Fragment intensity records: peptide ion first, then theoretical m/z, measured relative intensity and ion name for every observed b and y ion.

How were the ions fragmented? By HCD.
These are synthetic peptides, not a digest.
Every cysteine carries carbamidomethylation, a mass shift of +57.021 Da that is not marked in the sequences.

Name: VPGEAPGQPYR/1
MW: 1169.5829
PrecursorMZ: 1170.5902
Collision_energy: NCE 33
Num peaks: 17
175.1190 20 y1
254.1499 1 b3
338.1823 1 y2
383.1925 7 b4
435.2350 30 y3
454.2296 24 b5
551.2824 2 b6
563.2936 4 y4
608.3038 5 b7
620.3151 3 y5
717.3679 39 y6
736.3624 32 b8
788.4050 100 y7
917.4476 3 y8
974.4690 23 y9
996.4785 6 b10
1071.5217 7 y10

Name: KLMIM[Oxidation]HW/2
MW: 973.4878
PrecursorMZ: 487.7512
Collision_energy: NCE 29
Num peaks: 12
205.0972 72 y1
242.1863 26 b2
342.1561 79 y2
373.2268 14 b3
385.7062 28 b6++
486.3109 9 b4
489.1915 35 y3
602.2755 30 y4
633.3463 14 b5
733.3160 100 y5
770.4052 42 b6
846.4001 63 y6

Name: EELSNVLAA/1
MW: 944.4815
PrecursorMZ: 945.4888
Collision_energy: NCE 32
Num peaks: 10
161.0921 3 y2
259.0925 83 b2
274.1761 6 y3
372.1765 65 b3
373.2445 2 y4
459.2086 13 b4
573.2515 29 b5
672.3199 100 b6
785.4039 14 b7
856.4411 7 b8

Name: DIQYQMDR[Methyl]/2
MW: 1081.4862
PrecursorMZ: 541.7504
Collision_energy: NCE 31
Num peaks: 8
189.1346 94 y1
229.1183 25 b2
304.1616 8 y2
357.1768 7 b3
435.2020 20 y3
563.2606 33 y4
726.3239 100 y5
854.3825 65 y6

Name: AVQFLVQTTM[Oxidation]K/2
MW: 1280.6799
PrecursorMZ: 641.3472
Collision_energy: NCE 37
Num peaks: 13
147.1128 20 y1
171.1128 68 b2
294.1482 41 y2
299.1714 100 b3
395.1959 37 y3
446.2398 24 b4
496.2436 56 y4
559.3239 6 b5
624.3021 35 y5
723.3705 56 y6
836.4546 35 y7
983.5230 29 y8
1111.5817 7 y9

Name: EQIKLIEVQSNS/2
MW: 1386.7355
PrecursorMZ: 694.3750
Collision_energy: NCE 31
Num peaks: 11
220.0928 51 y2
258.1085 100 b2
307.1248 51 y3
371.1925 24 b3
435.1834 23 y4
499.2875 24 b4
612.3715 84 b5
725.4556 39 b6
854.4982 38 b7
953.5666 73 b8
1081.6252 24 b9

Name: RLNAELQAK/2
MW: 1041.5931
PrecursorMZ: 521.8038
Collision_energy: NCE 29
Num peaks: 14
147.1128 53 y1
218.1499 71 y2
292.6612 9 b5++
346.2085 11 y3
349.2032 25 b6++
384.2354 3 b3
413.2325 7 b7++
448.7511 6 b8++
455.2725 11 b4
459.2926 14 y4
584.3151 90 b5
697.3992 70 b6
825.4577 100 b7
896.4948 56 b8

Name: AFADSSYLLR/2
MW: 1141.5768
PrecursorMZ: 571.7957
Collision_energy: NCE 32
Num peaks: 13
175.1190 14 y1
219.1128 48 b2
288.2030 5 y2
290.1499 6 b3
401.2871 6 y3
405.1768 2 b4
536.2771 1 y9++
564.3504 8 y4
651.3824 13 y5
738.4145 37 y6
853.4414 47 y7
924.4785 100 y8
1071.5470 2 y9

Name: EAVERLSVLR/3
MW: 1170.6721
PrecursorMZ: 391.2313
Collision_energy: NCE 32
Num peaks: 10
175.1190 20 y1
201.0870 2 b2
288.2030 13 y2
372.2480 32 y6++
387.2714 14 y3
436.7693 100 y7++
474.3035 24 y4
486.3035 67 y8++
521.8220 19 y9++
587.3875 12 y5

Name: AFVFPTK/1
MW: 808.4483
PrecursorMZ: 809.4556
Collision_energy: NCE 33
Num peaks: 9
147.1128 12 y1
219.1128 51 b2
248.1605 13 y2
318.1812 45 b3
345.2133 100 y3
465.2496 2 b4
492.2816 34 y4
562.3024 2 b5
591.3501 4 y5

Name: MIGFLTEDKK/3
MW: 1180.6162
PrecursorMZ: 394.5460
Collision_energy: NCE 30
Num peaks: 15
147.1128 28 y1
245.1318 22 b2
275.2078 56 y2
302.1533 14 b3
310.6661 9 y5++
367.2082 17 y6++
390.2347 19 y3
440.7424 10 y7++
449.2217 7 b4
469.2531 14 y8++
519.2773 31 y4
620.3250 100 y5
733.4091 63 y6
880.4775 7 y7
937.4989 34 y8

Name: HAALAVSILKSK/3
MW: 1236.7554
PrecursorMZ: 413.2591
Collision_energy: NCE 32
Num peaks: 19
147.1128 8 y1
209.1033 27 b2
234.1448 26 y2
238.1656 2 y4++
280.1404 22 b3
294.7076 3 y5++
325.6847 3 b7++
338.2236 6 y6++
362.2398 26 y3
387.7578 1 y7++
393.2245 46 b4
464.2616 100 b5
475.3239 49 y4
563.3300 19 b6
588.4079 16 y5
650.3621 9 b7
675.4399 47 y6
774.5084 5 y7
845.5455 3 y8

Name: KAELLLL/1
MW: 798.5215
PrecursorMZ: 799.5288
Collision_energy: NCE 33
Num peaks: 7
200.1394 9 b2
245.1860 5 y2
329.1819 23 b3
358.2700 2 y3
442.2660 56 b4
555.3501 100 b5
668.4341 74 b6

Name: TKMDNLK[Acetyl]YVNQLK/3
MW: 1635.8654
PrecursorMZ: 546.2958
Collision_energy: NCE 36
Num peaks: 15
147.1128 12 y1
230.1499 16 b2
260.1969 15 y2
361.1904 9 b3
388.2554 11 y3
467.7715 5 y7++
476.2173 13 b4
502.2984 52 y4
590.2603 13 b5
601.3668 46 y5
703.3444 36 b6
764.4301 100 y6
873.4499 11 b7
934.5356 16 y7
1036.5132 3 b8